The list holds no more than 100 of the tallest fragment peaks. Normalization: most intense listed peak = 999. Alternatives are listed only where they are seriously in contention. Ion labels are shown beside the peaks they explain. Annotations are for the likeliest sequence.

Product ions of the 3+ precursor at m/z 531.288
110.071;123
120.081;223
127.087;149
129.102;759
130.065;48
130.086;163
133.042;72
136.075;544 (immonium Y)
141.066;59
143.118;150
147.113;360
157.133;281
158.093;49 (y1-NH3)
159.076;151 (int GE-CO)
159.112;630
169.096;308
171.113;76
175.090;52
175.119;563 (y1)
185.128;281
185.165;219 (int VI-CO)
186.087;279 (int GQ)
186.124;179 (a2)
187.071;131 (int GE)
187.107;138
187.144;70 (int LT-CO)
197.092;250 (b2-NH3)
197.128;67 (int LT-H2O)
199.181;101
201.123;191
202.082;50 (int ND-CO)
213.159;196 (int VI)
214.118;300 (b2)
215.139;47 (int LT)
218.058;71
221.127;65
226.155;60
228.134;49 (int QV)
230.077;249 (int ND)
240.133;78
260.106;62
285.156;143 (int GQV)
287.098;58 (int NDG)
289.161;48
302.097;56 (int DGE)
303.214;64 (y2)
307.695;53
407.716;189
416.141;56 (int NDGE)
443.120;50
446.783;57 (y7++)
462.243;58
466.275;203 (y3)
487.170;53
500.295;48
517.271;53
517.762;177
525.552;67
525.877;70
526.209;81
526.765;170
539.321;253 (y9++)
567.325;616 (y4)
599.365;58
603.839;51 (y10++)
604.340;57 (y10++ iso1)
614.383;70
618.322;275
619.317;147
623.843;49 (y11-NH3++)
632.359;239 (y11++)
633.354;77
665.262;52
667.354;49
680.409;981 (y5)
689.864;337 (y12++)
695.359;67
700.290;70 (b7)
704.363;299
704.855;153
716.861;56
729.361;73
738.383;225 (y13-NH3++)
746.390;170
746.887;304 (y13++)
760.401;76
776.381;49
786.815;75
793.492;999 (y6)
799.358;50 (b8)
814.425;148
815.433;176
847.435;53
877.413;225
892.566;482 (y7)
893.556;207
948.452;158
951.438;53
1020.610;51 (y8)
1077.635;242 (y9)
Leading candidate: VNDGEGQVILTYKR (favoured, 80%); or VNDGEGQVLLTYKR (outside chance, 20%)
Mass alone cannot separate the I and L versions.
Measured neutral mass: 1590.842 Da

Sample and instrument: The peptides come from proteins digested with trypsin.